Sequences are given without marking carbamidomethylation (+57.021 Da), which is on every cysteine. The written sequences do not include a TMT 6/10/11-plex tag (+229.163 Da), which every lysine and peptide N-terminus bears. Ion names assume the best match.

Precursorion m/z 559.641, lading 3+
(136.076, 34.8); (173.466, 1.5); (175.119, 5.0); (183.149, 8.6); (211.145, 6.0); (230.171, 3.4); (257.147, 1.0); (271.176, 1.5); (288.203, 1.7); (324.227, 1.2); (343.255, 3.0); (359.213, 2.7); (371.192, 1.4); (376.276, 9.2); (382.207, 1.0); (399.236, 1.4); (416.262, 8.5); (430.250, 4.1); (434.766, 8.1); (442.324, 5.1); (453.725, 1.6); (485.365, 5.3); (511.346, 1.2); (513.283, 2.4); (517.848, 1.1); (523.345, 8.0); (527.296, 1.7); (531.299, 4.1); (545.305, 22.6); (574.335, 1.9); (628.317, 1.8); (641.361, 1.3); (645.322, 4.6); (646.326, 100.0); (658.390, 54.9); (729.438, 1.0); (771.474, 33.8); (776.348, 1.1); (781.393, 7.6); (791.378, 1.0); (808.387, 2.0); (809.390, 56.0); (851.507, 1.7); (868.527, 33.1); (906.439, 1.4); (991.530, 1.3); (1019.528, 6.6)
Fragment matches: y(1) (175.119), y(2) (288.203), y(3) (416.262), y(4) (545.305), y(5) (658.390), y(6) (771.474), y(7) (868.527), y(7)++ (434.766), b(1) (359.213), b(2) (430.250), b(3) (531.299), b(4) (646.326), b(5) (809.390), b(6) (906.439), b(7) (1019.528), y(2)-NH3 (271.176), y(3)-NH3 (399.236), y(4)-H2O (527.296), y(5)-NH3 (641.361), y(7)-NH3 (851.507), b(3)-H2O (513.283), b(4)-H2O (628.317), b(5)-H2O (791.378), a(5) (781.393), a(7) (991.530), internal-PL-CO (183.149), internal-PL (211.145), internal-PLL (324.227), internal-LEQ (371.192), imm(Y) (136.076), whole tag (230.171)
Proposed sequence: EATDYPLLEQLR - 0.99
Mods: only the fixed ones; Elemental formula: C72[13C]4H122N17[15N]O24; Intensity explained: 90%; Bond coverage: 11 of 11; Protein match: Uncharacterized protein (CHLRE_03g205473v5, A0A2K3DZT0); Protein's organism: Chlamydomonas reinhardtii; Neutral mass: 1675.901 Da

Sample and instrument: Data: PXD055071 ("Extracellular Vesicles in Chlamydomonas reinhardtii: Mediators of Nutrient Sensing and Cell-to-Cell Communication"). Material from Chlamydomonas reinhardtii was analysed. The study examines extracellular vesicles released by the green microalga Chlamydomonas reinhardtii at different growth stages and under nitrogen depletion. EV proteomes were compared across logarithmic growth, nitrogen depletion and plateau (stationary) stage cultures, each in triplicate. Experimental condition: material: extracellular vesicles from culture medium. Protease for the digest: trypsin. The measurements used Orbitrap Fusion as the mass spectrometer and HCD for fragmentation.